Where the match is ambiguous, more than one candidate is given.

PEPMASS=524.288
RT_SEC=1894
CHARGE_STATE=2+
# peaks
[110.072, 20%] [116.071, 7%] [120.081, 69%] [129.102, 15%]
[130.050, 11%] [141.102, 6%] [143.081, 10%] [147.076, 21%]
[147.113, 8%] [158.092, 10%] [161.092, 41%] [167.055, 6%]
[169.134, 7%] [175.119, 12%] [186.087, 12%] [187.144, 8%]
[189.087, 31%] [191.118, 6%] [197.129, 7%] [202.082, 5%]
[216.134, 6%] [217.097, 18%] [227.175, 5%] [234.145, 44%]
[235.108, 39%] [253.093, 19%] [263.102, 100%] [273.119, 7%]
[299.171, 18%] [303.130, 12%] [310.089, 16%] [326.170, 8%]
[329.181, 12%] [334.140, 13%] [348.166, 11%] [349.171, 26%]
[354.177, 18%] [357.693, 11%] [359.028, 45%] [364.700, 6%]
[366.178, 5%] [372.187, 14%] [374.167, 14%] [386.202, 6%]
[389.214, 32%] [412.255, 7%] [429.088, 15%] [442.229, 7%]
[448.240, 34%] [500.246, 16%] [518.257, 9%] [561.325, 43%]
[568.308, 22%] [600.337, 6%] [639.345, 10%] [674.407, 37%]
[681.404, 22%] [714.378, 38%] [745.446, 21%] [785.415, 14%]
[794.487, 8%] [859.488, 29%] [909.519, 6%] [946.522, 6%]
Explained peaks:
y1-H2O: 129.102
y1: 147.113
a2: 161.092
b2: 189.087
y2-H2O: 216.134
y2: 234.145
int(SNA): 273.119
int(NAL): 299.171
b3: 303.130
y3: 349.171
b4: 374.167
int(SNAL): 386.202
int(NALI): 412.255
y4: 448.240
y5: 561.325
b6: 600.337
y6: 674.407
y7: 745.446
y8: 859.488
y9: 946.522
Peptide call: TSNALIVDSK
Match confidence: almost certain
Other contenders: none found
Modified residues: none
Elemental formula: C44H78N12O17
Cleavages seen: 9 of 9
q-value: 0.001
Source protein: Eukaryotic translation initiation factor 3 subunit A (TIF32, A0A0F7SLV8)
Residues the ladder does not order: none

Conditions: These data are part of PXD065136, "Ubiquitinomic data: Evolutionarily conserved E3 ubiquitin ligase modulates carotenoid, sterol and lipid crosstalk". Origin (species): Phaffia rhodozyma. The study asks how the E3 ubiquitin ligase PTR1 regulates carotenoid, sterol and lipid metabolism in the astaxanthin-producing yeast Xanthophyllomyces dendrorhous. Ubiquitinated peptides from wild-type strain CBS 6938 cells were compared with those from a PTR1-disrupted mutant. Sample details: strain: CBS 6938; material: cells; time: 12 h culture; extract: K-ε-GG ubiquitin remnant peptide enrichment. The enzyme used for digestion was trypsin. The instrument in this experiment was Q Exactive HF-X; ions were fragmented by HCD.